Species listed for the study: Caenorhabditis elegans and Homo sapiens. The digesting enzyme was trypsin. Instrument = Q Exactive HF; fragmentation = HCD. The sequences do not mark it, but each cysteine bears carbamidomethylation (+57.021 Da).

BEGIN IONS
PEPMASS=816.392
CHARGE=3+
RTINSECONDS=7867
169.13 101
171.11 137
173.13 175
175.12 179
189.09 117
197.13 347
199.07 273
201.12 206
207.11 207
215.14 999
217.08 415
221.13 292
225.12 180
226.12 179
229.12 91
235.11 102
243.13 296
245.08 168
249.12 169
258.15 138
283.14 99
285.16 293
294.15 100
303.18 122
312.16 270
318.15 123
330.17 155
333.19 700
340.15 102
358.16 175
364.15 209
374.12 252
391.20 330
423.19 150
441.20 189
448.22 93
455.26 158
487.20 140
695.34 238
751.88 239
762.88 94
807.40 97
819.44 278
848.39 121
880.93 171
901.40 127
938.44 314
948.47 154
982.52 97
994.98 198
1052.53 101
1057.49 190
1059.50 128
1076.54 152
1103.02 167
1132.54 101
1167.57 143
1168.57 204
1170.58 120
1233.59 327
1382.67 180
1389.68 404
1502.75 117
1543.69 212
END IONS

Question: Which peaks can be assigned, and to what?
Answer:
333.19 → y2 +WK
448.22 → y3 +D
848.39 → y6 +RED
1132.54 → y9 +NAV
1233.59 → y10 +T
1389.68 → y12 +GV
695.34 → y12²⁺
751.88 → y13²⁺ +I
880.93 → y15²⁺ +EE
938.44 → y16²⁺ +D
994.98 → y17²⁺ +L
1059.50 → y18²⁺ +E
1103.02 → y19²⁺ +S
243.13 → b2 +EL
330.17 → b3 +S
807.40 → y14-H2O²⁺
225.12 → b2-H2O
312.16 → b3-H2O
441.20 → b4-H2O
215.14 → a2
171.11 → IG internal
173.13 → LS-CO internal
189.09 → SE-CO internal
199.07 → SE-H2O internal
201.12 → LS internal
217.08 → SE internal
229.12 → LD internal
245.08 → DE internal
258.15 → GVT internal
285.16 → NAV internal
358.16 → ELD internal
374.12 → DEE internal
487.20 → ELDE internal

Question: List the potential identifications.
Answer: ELSELDEEIGVTNAVREDDWK
Estimated probability: 99%

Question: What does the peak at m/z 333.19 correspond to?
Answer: The signal at m/z 333.19 corresponds to y2, namely the last 2 residues (WK), charge 1+.

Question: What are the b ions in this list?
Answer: b2 and b3.

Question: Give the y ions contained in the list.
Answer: y2, y3, y6, y9, y10, y12, y13, y15, y16, y17, y18 and y19.